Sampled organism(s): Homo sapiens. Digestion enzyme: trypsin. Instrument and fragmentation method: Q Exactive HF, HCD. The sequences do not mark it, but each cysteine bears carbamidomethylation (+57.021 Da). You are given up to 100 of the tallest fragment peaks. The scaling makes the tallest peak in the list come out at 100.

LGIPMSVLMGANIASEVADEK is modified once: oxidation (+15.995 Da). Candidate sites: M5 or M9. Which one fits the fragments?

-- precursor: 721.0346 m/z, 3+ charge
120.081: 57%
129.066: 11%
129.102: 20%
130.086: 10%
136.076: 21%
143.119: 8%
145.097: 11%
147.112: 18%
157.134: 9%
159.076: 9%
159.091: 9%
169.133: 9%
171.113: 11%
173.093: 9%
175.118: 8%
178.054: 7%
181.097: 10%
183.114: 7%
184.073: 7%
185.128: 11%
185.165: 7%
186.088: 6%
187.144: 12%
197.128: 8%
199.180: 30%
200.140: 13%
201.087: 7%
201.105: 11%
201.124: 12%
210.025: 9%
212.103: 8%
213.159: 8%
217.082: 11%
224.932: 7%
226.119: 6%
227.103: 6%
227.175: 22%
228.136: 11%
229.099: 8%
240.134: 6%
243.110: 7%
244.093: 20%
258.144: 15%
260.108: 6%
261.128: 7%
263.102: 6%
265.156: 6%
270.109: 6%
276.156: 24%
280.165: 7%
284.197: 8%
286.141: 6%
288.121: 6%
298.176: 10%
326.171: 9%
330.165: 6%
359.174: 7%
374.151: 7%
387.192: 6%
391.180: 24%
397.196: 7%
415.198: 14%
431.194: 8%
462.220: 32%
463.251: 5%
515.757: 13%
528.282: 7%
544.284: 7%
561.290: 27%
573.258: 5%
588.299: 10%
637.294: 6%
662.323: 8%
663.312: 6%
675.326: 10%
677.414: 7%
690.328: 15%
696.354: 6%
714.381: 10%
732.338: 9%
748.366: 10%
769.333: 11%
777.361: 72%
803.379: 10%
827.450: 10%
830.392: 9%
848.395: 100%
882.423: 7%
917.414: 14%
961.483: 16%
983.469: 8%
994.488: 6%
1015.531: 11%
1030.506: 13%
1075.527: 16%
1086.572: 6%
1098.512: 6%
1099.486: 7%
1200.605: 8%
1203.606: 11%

So it is M5: LGIPM[Oxidation]SVLMGANIASEVADEK. The assignment to M5 agrees with b5 at 528.282 and b7 at 714.381, while the assignment to M9 does not.

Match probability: 90%
Lower-ranked matches: LGIPMSVLM[Oxidation]GANIASEVADEK (5%)
Ion assignments, taking the likeliest candidate:
- y1-H2O, 129.102
- y1-NH3, 130.086
- a2, 143.119
- y1, 147.112
- b2, 171.113
- internal GAN, 243.110
- y2-H2O, 258.144
- internal MGA, 260.108
- internal ASE-H2O, 270.109
- y2, 276.156
- b3, 284.197
- internal VAD, 286.141
- internal ASE, 288.121
- y3-NH3, 374.151
- y3, 391.180
- internal GIPM[Oxidation], 415.198
- internal PM[Oxidation]SV, 431.194
- y4, 462.220
- b5, 528.282
- internal PM[Oxidation]SVL, 544.284
- y5, 561.290
- y6, 690.328
- b7, 714.381
- y7, 777.361
- y8-H2O, 830.392
- y8, 848.395
- y17-NH3++, 882.423
- y9, 961.483
- b10, 1015.531
- y10, 1075.527
- b11, 1086.572
- b12, 1200.605
- y12, 1203.606